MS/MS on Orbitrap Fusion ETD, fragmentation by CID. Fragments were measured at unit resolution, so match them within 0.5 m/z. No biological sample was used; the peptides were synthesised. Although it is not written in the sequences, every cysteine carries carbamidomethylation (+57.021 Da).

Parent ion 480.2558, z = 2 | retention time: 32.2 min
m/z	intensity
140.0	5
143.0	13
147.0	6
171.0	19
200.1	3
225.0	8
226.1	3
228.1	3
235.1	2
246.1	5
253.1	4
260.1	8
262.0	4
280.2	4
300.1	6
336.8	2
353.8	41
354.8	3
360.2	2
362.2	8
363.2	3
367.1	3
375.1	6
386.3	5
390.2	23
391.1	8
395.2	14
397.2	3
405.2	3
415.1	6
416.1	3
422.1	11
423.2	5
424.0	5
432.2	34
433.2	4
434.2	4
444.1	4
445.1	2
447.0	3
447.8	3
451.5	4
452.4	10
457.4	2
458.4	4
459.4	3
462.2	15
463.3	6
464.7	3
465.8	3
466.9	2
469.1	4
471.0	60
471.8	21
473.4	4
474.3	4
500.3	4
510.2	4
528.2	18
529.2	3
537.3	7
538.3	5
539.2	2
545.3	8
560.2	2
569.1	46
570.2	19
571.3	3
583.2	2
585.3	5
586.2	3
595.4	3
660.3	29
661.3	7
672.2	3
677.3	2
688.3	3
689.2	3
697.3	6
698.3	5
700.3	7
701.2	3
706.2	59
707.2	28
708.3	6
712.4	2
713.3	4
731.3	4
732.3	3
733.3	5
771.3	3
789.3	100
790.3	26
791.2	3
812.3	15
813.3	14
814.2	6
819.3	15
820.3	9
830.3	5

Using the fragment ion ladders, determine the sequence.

The 2+ precursor ion, m/z 480.2558, has neutral mass 958.497 Da.

Starting from water plus a proton (19.018), the y series reads from the C-terminus:
y1 147.0: +128.0 = K/Q
y2 260.1: +113.1 = L/I
y3 375.1: +115.0 = D
y4 432.2: +57.1 = G
y5 545.3: +113.1 = L/I
y6 660.3: +115.0 = D
y7 789.3: +129.0 = E
Spacing between the final y ion and MH+: 170.2 = a gap that fits A + V, or G + L/I (order open)

Start at 1.007 (a proton) and follow the b series from the N-terminus:
b2 171.0: +170.0 = a gap that fits A + V, or G + L/I (order open)
b3 300.1: +129.1 = E
b5 528.2: +228.1 = a gap that fits D + L/I, or E + V, or M + P, or N + N (order open)
b6 585.3: +57.1 = G
b7 700.3: +115.0 = D
Delta mass, final b ion to full peptide (MH+ minus water): 241.2 = a gap that fits K/Q + L/I (order open)

From these steps alone: (170.0 Da)EDLGDL(K/Q). Leu and Ile weigh the same, so both are written L.

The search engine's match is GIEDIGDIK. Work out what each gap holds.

170.0: GI, 170.106 by calculation
Its calculated mass is 958.497 Da, and the precursor gives 958.497.

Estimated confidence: 99%
Fragment ions: 147.0 is y1 | 260.1 is y2 | 375.1 is y3 | 432.2 is y4 | 545.3 is y5 | 660.3 is y6 | 789.3 is y7 | 395.2 is y7++ | 171.0 is b2 | 300.1 is b3 | 528.2 is b5 | 585.3 is b6 | 700.3 is b7 | 771.3 is y7-H2O | 510.2 is b5-H2O | 143.0 is a2 | 471.0 is parent-H2O++ | 433.2 is y4 isotope | 529.2 is b5 isotope | 586.2 is b6 isotope | 661.3 is y6 isotope | 701.2 is b7 isotope | 790.3 is y7 isotope